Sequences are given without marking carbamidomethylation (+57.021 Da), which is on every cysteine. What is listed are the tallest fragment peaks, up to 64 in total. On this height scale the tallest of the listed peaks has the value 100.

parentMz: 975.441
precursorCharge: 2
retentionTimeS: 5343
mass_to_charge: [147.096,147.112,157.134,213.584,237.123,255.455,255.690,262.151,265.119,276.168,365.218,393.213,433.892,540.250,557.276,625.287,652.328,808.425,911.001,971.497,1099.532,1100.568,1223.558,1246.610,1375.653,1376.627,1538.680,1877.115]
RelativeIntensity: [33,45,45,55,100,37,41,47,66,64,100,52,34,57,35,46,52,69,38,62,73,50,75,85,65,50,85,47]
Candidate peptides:
#1 TYM[Oxidation]YEFQYRPSFSSK (firm)
Monoisotopic mass: 1948.8666 Da | Matched intensity: 38% | Bonds covered: 8 of 14 | Residues whose order the peaks leave open: T1-Y2, M3-Y4, P10-S14
Peaks accounted for: 147.112 (y1+) | 237.123 (a2+) | 265.119 (b2+) | 652.328 (y6+) | 808.425 (y7+) | 971.497 (y8+) | 1099.532 (y9+) | 1246.610 (y10+) | 1375.653 (y11+)

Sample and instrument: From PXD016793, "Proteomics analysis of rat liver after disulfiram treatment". The sample analysed here came from Rattus norvegicus. Experimental condition: strain: Sprague-Dawley; material: liver; treatment: none (standard diet alone); dose: 0 mg/kg body weight; medium: standard diet; time: 12 weeks. Proteolysis was carried out with trypsin. Spectra were recorded on Q Exactive using HCD fragmentation.